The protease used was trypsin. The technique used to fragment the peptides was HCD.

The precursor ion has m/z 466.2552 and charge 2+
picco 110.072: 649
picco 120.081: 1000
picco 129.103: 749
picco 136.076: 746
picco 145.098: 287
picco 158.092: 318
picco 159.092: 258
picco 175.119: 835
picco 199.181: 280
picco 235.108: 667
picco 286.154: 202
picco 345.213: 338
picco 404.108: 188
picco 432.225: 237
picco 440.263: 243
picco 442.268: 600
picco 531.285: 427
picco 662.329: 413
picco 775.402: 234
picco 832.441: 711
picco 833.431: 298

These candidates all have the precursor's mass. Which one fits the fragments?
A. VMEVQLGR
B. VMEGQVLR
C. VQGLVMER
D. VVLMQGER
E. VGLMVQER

Candidate E.

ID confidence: 99%
Fragment assignments: 129.103 -> a2; 158.092 -> y1-NH3; 175.119 -> y1; 286.154 -> y2-H2O; 432.225 -> y3; 531.285 -> y4; 662.329 -> y5; 775.402 -> y6; 832.441 -> y7